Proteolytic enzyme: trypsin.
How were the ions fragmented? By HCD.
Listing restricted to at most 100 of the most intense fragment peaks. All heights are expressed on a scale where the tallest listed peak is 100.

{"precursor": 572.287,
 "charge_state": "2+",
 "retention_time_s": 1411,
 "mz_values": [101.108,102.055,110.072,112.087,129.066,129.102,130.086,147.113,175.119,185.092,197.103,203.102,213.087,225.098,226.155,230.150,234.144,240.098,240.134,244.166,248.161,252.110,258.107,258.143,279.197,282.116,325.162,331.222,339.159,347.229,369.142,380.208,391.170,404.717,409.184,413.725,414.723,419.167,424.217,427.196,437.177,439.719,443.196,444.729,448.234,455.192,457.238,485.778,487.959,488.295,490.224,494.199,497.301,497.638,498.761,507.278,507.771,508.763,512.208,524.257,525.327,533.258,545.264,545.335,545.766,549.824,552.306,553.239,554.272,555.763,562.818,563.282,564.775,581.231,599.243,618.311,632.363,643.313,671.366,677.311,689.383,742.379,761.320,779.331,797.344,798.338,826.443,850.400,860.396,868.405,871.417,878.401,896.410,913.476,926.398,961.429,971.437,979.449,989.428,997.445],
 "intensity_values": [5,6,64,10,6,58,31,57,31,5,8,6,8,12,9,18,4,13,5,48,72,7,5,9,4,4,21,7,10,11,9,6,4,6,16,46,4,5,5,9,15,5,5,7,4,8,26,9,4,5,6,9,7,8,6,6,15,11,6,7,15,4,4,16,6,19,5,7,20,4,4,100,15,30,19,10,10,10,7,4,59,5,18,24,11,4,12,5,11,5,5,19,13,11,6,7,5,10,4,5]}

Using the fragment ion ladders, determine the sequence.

The precursor at m/z 572.287, charge 2+, has a neutral mass of 1142.559 Da.

y ladder, read from the C-terminal end, beginning with water plus a proton (19.018):
y1 147.113: +128.095 = K
y2 248.161: +101.048 = T
y3 347.229: +99.068 = V
y5 545.335: +198.106 = possibly P + T
y6 632.363: +87.028 = S
y7 689.383: +57.020 = G
y8 826.443: +137.060 = H
y9 913.476: +87.033 = S
End of the y ladder to MH+: 230.09 = possibly E + T, or M + V

Take a proton (1.007) as the start and read the b series from the N-terminus:
b 455.192: +454.185 = a gap that this step does not resolve
b 512.208: +57.016 = G
b 599.243: +87.035 = S
b 797.344: +198.101 = possibly P + T
b 896.410: +99.066 = V
Step from the last b ion to MH+ less water: 229.15 = possibly K + T

Together the steps give <gap 230.09>SHGS<gap 198.101>VTK, with each open stretch written as its mass.

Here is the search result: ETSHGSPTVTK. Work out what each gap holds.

230.09 Da is ET, whose residues add up to 230.090.
198.101 Da is PT, whose residues add up to 198.100.
The peptide's calculated mass is 1142.557 Da.

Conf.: confident
Assigned peaks:
* 101.108 = immonium K
* 102.055 = a1
* 110.072 = immonium H
* 129.102 = y1-H2O
* 130.086 = y1-NH3
* 147.113 = y1
* 185.092 = internal SP
* 197.103 = internal SH-CO
* 203.102 = a2
* 213.087 = b2-H2O
* 225.098 = internal SH
* 230.150 = y2-H2O
* 248.161 = y2
* 347.229 = y3
* 404.717 = y8-H2O²⁺
* 413.725 = y8²⁺
* 427.196 = a4
* 437.177 = b4-H2O
* 448.234 = y9-H2O²⁺
* 455.192 = b4
* 457.238 = y9²⁺
* 490.224 = b10-H2O²⁺
* 494.199 = b5-H2O
* 498.761 = y10-H2O²⁺
* 507.771 = y10²⁺
* 512.208 = b5
* 545.335 = y5
* 563.282 = p-H2O²⁺
* 581.231 = b6-H2O
* 599.243 = b6
* 632.363 = y6
* 671.366 = y7-H2O
* 689.383 = y7
* 779.331 = b8-H2O
* 797.344 = b8
* 826.443 = y8
* 878.401 = b9-H2O
* 896.410 = b9
* 913.476 = y9
* 979.449 = b10-H2O